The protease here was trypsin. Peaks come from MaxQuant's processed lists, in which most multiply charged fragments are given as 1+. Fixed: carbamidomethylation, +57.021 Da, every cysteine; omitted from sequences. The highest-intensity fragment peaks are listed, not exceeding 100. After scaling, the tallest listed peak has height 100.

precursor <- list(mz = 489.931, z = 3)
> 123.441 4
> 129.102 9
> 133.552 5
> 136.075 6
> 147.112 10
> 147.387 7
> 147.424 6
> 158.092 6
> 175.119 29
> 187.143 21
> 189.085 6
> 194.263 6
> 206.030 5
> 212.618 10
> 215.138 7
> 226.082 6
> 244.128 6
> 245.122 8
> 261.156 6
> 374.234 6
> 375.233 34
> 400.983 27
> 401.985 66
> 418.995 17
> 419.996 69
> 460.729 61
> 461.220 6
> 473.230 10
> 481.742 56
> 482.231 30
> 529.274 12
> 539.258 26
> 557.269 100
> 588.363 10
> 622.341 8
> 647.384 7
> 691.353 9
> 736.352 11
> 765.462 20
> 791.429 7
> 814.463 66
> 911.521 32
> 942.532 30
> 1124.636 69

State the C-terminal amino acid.
K, that is, lysine.

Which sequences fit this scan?
#1 ERSPSPPETIINK: 0.99

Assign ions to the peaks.
ion	m/z
y1	147.11
y2	261.16
y3	374.23
y5	588.36
y7	814.46
y8	911.52
b5	557.27
y1-18	129.10
y2-17	244.13
b5-18	539.26
b9-18(2+)	482.23
a5	529.27

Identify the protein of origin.
Phosphorylase b kinase regulatory subunit (LOC113507984, A0A7E5X2P8, Trichoplusia ni), residues 746 to 758.

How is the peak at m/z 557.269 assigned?
The peak at m/z 557.269 comes from b5, that is, the first 5 residues (ERSPS), charge 1+.

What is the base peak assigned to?
The annotation at m/z 557.269 is b5, which stands for the first 5 residues (ERSPS), charge 1+.

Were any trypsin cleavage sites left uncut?
The enzyme failed to cut after R2, giving a count of 1.